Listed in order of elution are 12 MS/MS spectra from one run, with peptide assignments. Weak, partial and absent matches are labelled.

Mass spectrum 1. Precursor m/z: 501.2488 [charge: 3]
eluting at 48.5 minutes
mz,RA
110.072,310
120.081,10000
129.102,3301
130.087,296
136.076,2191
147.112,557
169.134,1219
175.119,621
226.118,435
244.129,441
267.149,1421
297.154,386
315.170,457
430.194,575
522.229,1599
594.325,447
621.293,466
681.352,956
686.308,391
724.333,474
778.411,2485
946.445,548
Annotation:
147.112 → y1
594.325 → y5
681.352 → y6
778.411 → y7
724.333 → b6
129.102 → y1-H2O
130.087 → y1-NH3
267.149 → a2
244.129 → internal DK
430.194 → internal DKAD
120.081 → imm F
136.076 → imm Y
First choice: FFDKADPSGNYLK, probability 0.90

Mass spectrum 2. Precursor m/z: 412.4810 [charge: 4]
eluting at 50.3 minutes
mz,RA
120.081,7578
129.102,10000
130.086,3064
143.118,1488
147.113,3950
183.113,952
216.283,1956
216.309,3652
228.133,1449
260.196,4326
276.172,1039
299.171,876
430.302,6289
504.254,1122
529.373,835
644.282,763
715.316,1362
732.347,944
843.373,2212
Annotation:
147.113 → y1
260.196 → y2
430.302 → y4
529.373 → y5
276.172 → b2
129.102 → y1-H2O
130.086 → y1-NH3
228.133 → internal QV
299.171 → internal AQV
120.081 → imm F
First choice: FKDGRWEAQVGLIK, probability 0.90

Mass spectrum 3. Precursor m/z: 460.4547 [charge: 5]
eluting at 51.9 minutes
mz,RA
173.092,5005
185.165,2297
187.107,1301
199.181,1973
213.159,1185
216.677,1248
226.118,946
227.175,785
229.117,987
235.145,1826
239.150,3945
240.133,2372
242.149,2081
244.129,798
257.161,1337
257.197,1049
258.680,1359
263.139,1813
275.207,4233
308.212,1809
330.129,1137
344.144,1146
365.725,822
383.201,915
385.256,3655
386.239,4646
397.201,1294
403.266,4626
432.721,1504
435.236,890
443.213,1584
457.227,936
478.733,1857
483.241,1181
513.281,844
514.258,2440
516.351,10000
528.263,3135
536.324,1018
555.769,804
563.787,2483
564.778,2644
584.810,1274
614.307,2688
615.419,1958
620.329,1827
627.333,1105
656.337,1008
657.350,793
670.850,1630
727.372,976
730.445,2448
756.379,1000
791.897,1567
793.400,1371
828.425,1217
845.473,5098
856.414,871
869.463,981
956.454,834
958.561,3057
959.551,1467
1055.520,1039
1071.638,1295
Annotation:
275.207 → y2
403.266 → y3
516.351 → y4
258.680 → y4²⁺
615.419 → y5
308.212 → y5²⁺
730.445 → y6
365.725 → y6²⁺
845.473 → y7
958.561 → y8
1071.638 → y9
536.324 → y9²⁺
173.092 → b2
244.129 → b3
828.425 → b8
483.241 → b9²⁺
564.778 → b10²⁺
614.307 → b11²⁺
670.850 → b12²⁺
257.197 → y2-H2O
385.256 → y3-H2O
386.239 → y3-NH3
226.118 → b3-H2O
555.769 → b10-H2O²⁺
185.165 → internal VI-CO
199.181 → internal II-CO
213.159 → internal VI
227.175 → internal II
229.117 → internal ID
235.145 → internal YV-CO
242.149 → internal IQ
257.161 → internal QK
263.139 → internal YV
330.129 → internal DDV
344.144 → internal IDD
443.213 → internal IDDV
457.227 → internal IIDD
513.281 → internal IHYV
First choice: TAADNKNIHYVIIDDVIQKK, probability 0.99

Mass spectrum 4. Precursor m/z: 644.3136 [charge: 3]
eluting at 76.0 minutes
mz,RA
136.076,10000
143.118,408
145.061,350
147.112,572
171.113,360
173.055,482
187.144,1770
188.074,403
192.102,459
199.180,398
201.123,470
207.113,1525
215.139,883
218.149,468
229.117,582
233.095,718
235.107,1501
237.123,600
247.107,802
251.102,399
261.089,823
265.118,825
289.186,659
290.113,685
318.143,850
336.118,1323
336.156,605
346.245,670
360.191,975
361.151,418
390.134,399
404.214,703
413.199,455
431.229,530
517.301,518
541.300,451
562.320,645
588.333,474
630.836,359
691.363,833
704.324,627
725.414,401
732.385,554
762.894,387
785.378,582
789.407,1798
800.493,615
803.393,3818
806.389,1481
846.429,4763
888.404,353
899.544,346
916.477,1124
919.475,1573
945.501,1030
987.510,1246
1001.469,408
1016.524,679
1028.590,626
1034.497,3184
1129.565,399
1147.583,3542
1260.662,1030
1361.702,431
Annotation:
147.112 → y1
218.149 → y2
346.245 → y3
562.320 → y5
691.363 → y6
806.389 → y7
919.475 → y8
1034.497 → y9
1147.583 → y10
1260.662 → y11
630.836 → y11²⁺
1361.702 → y12
762.894 → y13²⁺
173.055 → b2
336.118 → b3
201.123 → y2-NH3
1129.565 → y10-H2O
789.407 → y14-H2O²⁺
145.061 → a2
187.144 → internal TI-CO
207.113 → internal YA-CO
215.139 → internal TI
229.117 → internal LD
235.107 → internal YA
237.123 → internal YT-CO
247.107 → internal YT-H2O
265.118 → internal YT
318.143 → internal AYT-H2O
336.156 → internal AYT
136.076 → imm Y
First choice: GDYAYTILDLDETDKAK, probability 0.99
Probably mixed in: DFKPDTVIAVGGGSALDAAK/3 at m/z 644.67, with y3 289.186, y4 404.214, y6 588.333, b6 704.324, y8 732.385, b7 803.393, y10 846.429, b8 916.477, y11 945.501, b9 987.510

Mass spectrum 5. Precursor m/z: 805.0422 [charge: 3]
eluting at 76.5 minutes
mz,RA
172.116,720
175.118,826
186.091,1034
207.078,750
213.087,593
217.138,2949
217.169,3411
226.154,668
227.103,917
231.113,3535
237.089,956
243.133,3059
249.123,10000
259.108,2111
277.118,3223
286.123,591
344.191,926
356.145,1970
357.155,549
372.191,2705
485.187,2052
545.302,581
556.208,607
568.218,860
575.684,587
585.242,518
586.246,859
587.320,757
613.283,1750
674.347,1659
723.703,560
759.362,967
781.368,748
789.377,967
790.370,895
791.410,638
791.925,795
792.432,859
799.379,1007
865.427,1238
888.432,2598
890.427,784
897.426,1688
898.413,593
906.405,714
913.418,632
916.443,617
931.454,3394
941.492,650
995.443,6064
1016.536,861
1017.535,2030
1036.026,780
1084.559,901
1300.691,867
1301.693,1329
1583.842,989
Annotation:
237.089 → y2
556.208 → y5
898.413 → y8
995.443 → y9
897.426 → y16²⁺
277.118 → b2
931.454 → y9-CH4SO
259.108 → b2-H2O
372.191 → b3-H2O
249.123 → a2
799.379 → parent-NH3³⁺
356.145 → internal PEE
485.187 → internal PEEE
587.320 → internal PKVDF
613.283 → internal PEEEK
First choice: EFLETPEEEKSVPKVDFGDM[Oxidation]A, probability 0.90
Probably mixed in: MIPGMANNPALANVKVDEGEIAR/3 at m/z 804.08, with y1 175.118, y5 545.302, y6 674.347, y7 789.377, y9 1016.536, y12 1300.691

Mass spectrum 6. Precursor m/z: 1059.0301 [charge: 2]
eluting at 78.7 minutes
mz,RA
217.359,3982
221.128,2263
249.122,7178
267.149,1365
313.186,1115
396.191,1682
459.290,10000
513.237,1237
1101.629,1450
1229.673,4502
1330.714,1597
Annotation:
459.290 → y4
1101.629 → y10
1229.673 → y12
1330.714 → y13
249.122 → b2
396.191 → b3
221.128 → a2
313.186 → internal PSK
First choice: TFFFDETGALSNNTLPSKK, probability 0.90

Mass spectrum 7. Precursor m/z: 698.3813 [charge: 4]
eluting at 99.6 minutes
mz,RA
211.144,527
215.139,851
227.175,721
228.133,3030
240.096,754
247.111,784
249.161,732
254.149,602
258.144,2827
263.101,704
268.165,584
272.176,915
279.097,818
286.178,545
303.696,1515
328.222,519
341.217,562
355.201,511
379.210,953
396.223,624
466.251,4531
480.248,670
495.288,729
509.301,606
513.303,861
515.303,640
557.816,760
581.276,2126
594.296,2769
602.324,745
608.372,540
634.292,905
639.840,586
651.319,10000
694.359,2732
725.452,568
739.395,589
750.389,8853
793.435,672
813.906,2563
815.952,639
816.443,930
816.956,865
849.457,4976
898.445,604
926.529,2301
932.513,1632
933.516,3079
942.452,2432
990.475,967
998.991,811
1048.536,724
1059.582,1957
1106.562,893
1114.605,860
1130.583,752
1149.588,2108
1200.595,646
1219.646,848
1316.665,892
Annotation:
379.210 → y3
480.248 → y4
594.296 → y5
651.319 → y6
750.389 → y7
849.457 → y8
1059.582 → y10
228.133 → b3
513.303 → b6
725.452 → b8
634.292 → y6-NH3
495.288 → b6-H2O
608.372 → b7-H2O
211.144 → internal PI
215.139 → internal TL
227.175 → internal LL
268.165 → internal ATL-H2O
286.178 → internal ATL
328.222 → internal TLL
341.217 → internal LVQ
First choice: GAVATLLVQQGTLHVQDPIVVGNTFGR, probability 0.90

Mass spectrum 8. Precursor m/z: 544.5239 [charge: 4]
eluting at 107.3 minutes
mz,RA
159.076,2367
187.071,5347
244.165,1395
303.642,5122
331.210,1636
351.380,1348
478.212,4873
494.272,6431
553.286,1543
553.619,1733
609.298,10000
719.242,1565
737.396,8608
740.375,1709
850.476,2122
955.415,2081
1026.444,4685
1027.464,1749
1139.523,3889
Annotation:
331.210 → y3
494.272 → y4
609.298 → y5
737.396 → y6
850.476 → y7
553.286 → y14³⁺
187.071 → b2
1026.444 → b9
159.076 → a2
553.619 → y14³⁺ M+1
First choice: ADPSFHEELDALLKDYVGR, probability 0.90

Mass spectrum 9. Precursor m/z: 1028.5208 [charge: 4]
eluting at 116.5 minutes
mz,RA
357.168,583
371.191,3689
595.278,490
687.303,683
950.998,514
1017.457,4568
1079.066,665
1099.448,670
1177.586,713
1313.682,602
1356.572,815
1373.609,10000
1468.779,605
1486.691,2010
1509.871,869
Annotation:
1017.457 → y9
1373.609 → y12
687.303 → y12²⁺
1486.691 → y13
371.191 → b3
1356.572 → y12-NH3
First choice: IEQVNAALDQFPLKEQISLMDKIIPMQPSQNNSDQK, probability 0.60; or something unlisted, probability 0.40

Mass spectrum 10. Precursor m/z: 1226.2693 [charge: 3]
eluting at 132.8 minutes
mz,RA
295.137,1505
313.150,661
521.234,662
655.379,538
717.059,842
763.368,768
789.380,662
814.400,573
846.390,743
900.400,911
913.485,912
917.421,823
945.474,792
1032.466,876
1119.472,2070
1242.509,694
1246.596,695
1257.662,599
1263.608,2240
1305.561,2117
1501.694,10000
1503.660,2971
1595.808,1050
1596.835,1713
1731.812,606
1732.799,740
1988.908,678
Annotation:
789.380 → y7
917.421 → y8
1032.466 → y9
1119.472 → y10
1305.561 → y11
1501.694 → y13
1731.812 → y15
1988.908 → y18
521.234 → b5
763.368 → b7
1263.608 → b12
900.400 → y8-NH3
846.390 → b8-H2O
945.474 → b9-H2O
1246.596 → b12-NH3
295.137 → internal PNT-H2O
313.150 → internal PNT
First choice: SATNFEITVSNVPNTISGIMVPVWSDQNGQDDIK, probability 0.45; or SATNFELTVSNVPNTISGIMVPVWSDQNGQDDIK, probability 0.45
Mass alone cannot separate the I and L versions.

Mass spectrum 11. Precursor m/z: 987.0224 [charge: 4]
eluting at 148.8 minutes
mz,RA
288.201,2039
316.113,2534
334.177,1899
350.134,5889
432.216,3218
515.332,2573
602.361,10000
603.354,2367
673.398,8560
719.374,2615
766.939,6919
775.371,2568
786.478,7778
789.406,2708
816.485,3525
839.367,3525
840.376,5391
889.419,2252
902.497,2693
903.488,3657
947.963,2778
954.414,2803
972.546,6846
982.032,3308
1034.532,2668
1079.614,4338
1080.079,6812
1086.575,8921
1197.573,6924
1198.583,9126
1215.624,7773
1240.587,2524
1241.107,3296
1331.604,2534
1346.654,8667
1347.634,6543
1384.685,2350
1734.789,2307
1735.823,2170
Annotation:
288.201 → y2
515.332 → y4
602.361 → y5
673.398 → y6
786.478 → y7
972.546 → y9
1086.575 → y10
1215.624 → y11
1346.654 → y12
766.939 → b15²⁺
816.485 → b16²⁺
1198.583 → y11-NH3
1079.614 → b21-H2O²⁺
1080.079 → b21-NH3²⁺
First choice: DKLGSPLARPIVDGLVSDQLTYFLMENGELASNLIR, probability 0.90

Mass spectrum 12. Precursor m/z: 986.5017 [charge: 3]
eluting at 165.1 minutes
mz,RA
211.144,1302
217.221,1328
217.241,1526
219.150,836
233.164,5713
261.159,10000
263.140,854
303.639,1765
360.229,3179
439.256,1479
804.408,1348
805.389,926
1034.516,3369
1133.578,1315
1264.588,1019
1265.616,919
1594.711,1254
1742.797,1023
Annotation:
804.408 → y7
1034.516 → y9
1133.578 → y10
261.159 → b2
360.229 → b3
233.164 → a2
211.144 → internal PI
439.256 → internal PIID
First choice: LFVLSPIIDAFFDNTMVMVDDEAVKK, probability 0.60; or something unlisted, probability 0.40

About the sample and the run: Derived from Streptococcus mutans serotype C. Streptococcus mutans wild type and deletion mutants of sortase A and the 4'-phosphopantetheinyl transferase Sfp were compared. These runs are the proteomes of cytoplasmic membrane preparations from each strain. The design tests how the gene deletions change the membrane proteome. Sample details: material: cytoplasmic membrane; medium: Terleckyj defined medium; genotype: sfp deletion. The proteins underwent trypsin digestion. Instrument for these spectra: Q Exactive HF.